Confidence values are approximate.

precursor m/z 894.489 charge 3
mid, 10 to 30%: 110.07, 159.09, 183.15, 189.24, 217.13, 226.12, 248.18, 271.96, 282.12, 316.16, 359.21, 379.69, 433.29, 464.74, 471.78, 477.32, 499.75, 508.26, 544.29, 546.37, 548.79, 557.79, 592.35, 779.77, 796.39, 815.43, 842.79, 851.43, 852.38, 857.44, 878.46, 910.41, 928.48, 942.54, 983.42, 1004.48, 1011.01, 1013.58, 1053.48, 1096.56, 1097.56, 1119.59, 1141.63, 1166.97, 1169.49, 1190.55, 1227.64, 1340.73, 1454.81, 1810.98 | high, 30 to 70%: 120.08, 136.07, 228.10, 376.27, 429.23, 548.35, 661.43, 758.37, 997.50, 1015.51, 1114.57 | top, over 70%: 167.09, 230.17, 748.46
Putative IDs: {"(tmt)-EGQVDVASVLLEAGAAH(cam)SLATK(tmt)": "highly likely"}
Molecular formula: C111[13C]8H199N29[15N]2O38
Explained intensity: 52%
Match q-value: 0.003
Protein match: Ankyrin-2 (Ank2, Q8C8R3)
Position in protein: 540-561
Species: Mus musculus
Measured neutral mass: 2680.445 Da
Assigned peaks: Imm-H at 110.07, whole tag at 230.17, int(H(cam)S) at 282.12, b1 at 359.21, y1 at 376.27, y6^2+ at 471.78, y2 at 477.32, b3 at 544.29, y3 at 548.35, y4 at 661.43, y5 at 748.46, b5 at 758.37, b6 at 857.44, b7 at 928.48, y6 at 942.54, b8-H2O at 997.50, b18^2+ at 1011.01, y7 at 1013.58, b8 at 1015.51, b9-H2O at 1096.56, b9-H2O isotope at 1097.56, b9 at 1114.57, y9 at 1141.63, b11 at 1340.73

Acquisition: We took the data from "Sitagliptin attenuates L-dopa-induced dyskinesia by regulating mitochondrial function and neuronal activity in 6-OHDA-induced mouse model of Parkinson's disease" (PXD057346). The sample is from Mus musculus. Experimental condition: run type: fraction series; material: striatum; mixed conditions: vehicle + L-dopa and sitagliptin + L-dopa; fraction: fraction 03. For digestion, trypsin was used. Fragmentation by HCD; spectra measured on Orbitrap Exploris 240.